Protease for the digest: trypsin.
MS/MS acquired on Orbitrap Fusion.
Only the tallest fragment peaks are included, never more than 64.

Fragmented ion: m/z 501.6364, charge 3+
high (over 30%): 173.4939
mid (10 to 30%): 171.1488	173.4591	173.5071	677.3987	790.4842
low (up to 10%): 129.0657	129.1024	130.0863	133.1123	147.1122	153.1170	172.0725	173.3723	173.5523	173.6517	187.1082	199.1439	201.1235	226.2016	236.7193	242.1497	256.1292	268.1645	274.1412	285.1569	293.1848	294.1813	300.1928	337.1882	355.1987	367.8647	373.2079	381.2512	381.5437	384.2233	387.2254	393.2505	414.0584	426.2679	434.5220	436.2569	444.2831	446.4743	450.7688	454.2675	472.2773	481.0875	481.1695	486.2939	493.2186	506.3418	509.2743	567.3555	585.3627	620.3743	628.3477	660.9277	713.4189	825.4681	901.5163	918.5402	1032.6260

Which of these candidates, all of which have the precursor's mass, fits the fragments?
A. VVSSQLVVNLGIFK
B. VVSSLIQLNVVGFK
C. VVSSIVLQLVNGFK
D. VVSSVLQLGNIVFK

Final answer: D, VVSSVLQLGNIVFK.

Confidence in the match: near certain
Assigned peaks:
y7	790.4842
y6	677.3987
a2	171.1488
y8-NH3	901.5163
b5-H2O	454.2675
int VSS-H2O	256.1292
b4-H2O	355.1987
y2	294.1813
b5	472.2773
y3	393.2505
b2	199.1439
y8	918.5402
b4	373.2079
b6	585.3627
y1	147.1122
int LQ	242.1497
b6-H2O	567.3555
int SSVL	387.2254
int LGN	285.1569
y5	620.3743
int VSS	274.1412
int GNIV	384.2233
a5	444.2831
y1-NH3	130.0863
b7	713.4189
y1-H2O	129.1024
int VS	187.1082
b3-H2O	268.1645
int GN	172.0725
int SVL	300.1928